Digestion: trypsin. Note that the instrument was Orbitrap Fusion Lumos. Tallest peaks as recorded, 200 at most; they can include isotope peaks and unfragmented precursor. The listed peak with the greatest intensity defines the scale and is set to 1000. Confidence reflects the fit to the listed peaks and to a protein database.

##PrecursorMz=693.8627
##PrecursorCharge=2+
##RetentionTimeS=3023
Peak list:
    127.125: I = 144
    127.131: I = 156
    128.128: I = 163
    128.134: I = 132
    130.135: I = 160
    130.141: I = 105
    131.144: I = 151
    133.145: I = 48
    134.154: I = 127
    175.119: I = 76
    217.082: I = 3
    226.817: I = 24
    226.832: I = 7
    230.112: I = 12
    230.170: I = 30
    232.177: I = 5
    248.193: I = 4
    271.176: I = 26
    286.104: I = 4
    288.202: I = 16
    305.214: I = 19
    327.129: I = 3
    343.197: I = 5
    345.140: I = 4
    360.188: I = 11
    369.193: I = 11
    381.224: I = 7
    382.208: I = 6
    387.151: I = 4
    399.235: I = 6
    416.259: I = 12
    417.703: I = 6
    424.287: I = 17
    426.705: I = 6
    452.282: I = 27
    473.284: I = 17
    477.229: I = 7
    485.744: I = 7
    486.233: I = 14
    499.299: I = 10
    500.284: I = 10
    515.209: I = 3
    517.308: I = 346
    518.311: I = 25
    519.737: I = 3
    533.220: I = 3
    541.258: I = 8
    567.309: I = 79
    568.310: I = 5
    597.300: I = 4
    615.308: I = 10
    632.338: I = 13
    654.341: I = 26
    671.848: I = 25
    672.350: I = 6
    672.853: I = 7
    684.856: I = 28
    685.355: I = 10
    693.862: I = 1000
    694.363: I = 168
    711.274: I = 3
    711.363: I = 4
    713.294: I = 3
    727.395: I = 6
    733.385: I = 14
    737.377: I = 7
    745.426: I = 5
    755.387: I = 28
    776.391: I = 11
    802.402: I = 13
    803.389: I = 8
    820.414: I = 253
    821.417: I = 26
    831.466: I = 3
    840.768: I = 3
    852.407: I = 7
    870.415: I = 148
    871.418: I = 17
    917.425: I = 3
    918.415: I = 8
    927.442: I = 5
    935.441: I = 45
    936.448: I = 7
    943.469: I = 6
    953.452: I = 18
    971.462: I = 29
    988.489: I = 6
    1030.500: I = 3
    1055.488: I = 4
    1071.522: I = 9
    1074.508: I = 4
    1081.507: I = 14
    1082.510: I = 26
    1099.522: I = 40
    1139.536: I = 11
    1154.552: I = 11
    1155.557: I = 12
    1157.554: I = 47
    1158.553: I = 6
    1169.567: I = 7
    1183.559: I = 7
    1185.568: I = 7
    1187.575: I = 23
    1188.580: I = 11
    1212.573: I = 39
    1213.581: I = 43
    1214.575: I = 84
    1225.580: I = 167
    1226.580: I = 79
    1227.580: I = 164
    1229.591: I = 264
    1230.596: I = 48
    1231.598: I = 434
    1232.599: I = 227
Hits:
1. (tmtpro)-FDSTDTQLR (99%)
PTMs: a TMTpro tag on the N-terminus
Molecular formula: C53[13C]7H96N14[15N]2O21
Calculated monoisotopic mass: 1385.7111 Da
Precursor error: -0.2 ppm
Residues the ladder does not order: none
Assigned peaks: y1 = 175.119 | y2 = 288.202 | y3 = 416.259 | y4 = 517.308 | y5 = 632.338 | y6 = 733.385 | y7 = 820.414 | y8 = 935.441 | b1 = 452.282 | b2 = 567.309 | b3 = 654.341 | b4 = 755.387 | b5 = 870.415 | b6 = 971.462 | b7 = 1099.522 | y2-NH3 = 271.176 | y3-NH3 = 399.235 | y4-H2O = 499.299 | y4-NH3 = 500.284 | y5-NH3 = 615.308 | y7-H2O = 802.402 | y7-NH3 = 803.389 | y8-H2O = 917.425 | y8-NH3 = 918.415 | b4-H2O = 737.377 | b5-H2O = 852.407 | b6-H2O = 953.452 | b7-H2O = 1081.507 | a1 = 424.287 | a4 = 727.395 | a6 = 943.469 | a7 = 1071.522 | parent-H2O^2+ = 684.856 | parent^2+ = 693.862 | int. TD = 217.082 | int. TQ = 230.112 | int. DTQ-H2O = 327.129 | int. TQL = 343.197 | int. DTQ = 345.140 | whole tag = 305.214 | reporter = 127.125 | reporter = 127.131 | reporter = 128.128 | reporter = 128.134 | reporter = 130.135 | reporter = 130.141 | reporter = 131.144 | reporter = 133.145 | reporter = 134.154 | y4 13C = 518.311 | b2 13C = 568.310 | parent-H2O^2+ 13C = 685.355 | parent^2+ 13C = 694.363 | y7 13C = 821.417 | b5 13C = 871.418 | y8 13C = 936.448